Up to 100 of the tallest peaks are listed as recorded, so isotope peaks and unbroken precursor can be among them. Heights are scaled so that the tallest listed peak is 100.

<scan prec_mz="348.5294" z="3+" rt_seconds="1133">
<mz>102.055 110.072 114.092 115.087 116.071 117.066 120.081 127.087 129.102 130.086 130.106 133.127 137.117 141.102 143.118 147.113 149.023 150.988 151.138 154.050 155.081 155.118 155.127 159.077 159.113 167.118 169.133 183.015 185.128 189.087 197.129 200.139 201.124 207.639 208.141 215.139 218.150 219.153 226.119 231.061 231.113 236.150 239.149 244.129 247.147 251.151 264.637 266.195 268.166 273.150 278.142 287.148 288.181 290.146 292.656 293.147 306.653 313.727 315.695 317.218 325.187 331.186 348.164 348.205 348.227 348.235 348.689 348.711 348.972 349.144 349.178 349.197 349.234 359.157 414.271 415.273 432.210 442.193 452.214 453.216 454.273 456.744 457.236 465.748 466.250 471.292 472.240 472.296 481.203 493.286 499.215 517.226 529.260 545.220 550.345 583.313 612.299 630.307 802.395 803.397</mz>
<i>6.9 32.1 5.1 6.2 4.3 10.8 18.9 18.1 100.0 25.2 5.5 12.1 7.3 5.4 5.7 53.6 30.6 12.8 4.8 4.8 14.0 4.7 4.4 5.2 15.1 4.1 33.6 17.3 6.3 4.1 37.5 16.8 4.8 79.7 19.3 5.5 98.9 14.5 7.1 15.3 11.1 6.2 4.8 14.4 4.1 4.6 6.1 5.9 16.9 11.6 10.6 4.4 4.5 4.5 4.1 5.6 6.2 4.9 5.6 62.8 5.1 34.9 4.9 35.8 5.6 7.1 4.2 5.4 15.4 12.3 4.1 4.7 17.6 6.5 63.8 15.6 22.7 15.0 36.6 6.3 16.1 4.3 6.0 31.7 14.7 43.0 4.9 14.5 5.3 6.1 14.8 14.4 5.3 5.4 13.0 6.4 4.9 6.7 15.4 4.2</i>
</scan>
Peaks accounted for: y1 +K = 147.113, y2 +A = 218.150, y3 +V = 317.218, y3(2+) = 159.113, y4 +P = 414.271, y4(2+) = 207.639, y5 +G = 471.292, y5(2+) = 236.150, y8 +DDT = 802.395, y9(2+) +K = 465.748, b4 = 472.240, b5(2+) +T = 287.148, b6 +G = 630.307, y1-H2O = 129.102, y1-NH3 = 130.086, y2-H2O = 200.139, y2-NH3 = 201.124, y9-H2O(2+) = 456.744, y9-NH3(2+) = 457.236, b5-H2O(2+) = 278.142, b6-H2O = 612.299, b6-H2O(2+) = 306.653, GP-CO internal = 127.087, GP internal = 155.081, TG internal = 159.077, PV-CO internal = 169.133, PV internal = 197.129, DD internal = 231.061, KD internal = 244.129, PVA internal = 268.166, GPVA internal = 325.187, KDD internal = 359.157, y1-H2O 13C = 130.106, y4(2+) 13C = 208.141, y2 13C = 219.153, y4 13C = 415.273, y9(2+) 13C = 466.250, y5 13C = 472.296, y8 13C = 803.397
Likeliest peptide: IKDDTGPVAK [near certain]
Formula: C45H78N12O16
Share of listed intensity explained: 60%
Protein match: Twinkle mtDNA helicase (TWNK, Q96RR1)
Taxon: Homo sapiens
Measured neutral mass: 1042.566 Da
Order not fixed by the main ion series: none

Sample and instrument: The sample was sourced from Homo sapiens. Triple SILAC Kit225 lysates combined, anti-pTyr (4G10, p-Tyr-100) immunoprecipitation, SDS-PAGE slices, in-gel trypsin digestion, optional TiO2 phosphopeptide enrichment; nano-LC C18 140-min gradient, Q Exactive DDA HCD. Enzymatic digestion was performed using trypsin. These are HCD spectra.